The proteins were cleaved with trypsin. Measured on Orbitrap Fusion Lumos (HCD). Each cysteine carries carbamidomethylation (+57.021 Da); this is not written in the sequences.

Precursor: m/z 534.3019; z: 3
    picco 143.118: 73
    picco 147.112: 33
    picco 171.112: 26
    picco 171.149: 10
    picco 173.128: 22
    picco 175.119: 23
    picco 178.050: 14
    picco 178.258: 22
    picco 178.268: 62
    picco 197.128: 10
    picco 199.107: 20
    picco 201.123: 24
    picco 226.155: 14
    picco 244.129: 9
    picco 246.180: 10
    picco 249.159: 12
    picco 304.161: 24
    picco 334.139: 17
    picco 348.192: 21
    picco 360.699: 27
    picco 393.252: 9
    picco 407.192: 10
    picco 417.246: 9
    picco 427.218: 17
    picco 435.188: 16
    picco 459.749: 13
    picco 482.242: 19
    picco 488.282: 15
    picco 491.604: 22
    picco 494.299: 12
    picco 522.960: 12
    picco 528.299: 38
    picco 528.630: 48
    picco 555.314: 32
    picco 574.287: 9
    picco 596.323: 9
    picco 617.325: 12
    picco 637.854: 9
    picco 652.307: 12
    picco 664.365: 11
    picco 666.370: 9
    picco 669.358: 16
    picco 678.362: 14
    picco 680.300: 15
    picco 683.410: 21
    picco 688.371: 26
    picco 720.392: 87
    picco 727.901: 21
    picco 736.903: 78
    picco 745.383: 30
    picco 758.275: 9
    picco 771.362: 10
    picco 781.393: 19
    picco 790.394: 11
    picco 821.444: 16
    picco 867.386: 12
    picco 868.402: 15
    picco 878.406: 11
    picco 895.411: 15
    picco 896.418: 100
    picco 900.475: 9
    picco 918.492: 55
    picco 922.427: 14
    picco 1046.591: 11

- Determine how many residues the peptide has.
  The peptide is 14 residues long.

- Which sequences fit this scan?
  * KPTLDKPTPETFVK: near certain, 99%

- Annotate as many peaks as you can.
    147.112 y1
  171.112 int PT-CO
  197.128 y3++
  199.107 int PT
  226.155 b2
  244.129 int DK
  246.180 y2
  348.192 int TFV
  360.699 y6++
  393.252 y3
  427.218 int PTLD
  459.749 y8++
  491.604 y13+++
  494.299 y4
  528.299 prec-H2O+++
  528.630 prec-NH3+++
  555.314 b5
  574.287 int PETFV
  596.323 b11-NH3++
  637.854 y11++
  669.358 b12-H2O++
  678.362 b12++
  683.410 b6
  688.371 y12++
  720.392 y6
  727.901 b13++
  736.903 y13++
  821.444 y7
  900.475 y8-H2O
  918.492 y8
  1046.591 y9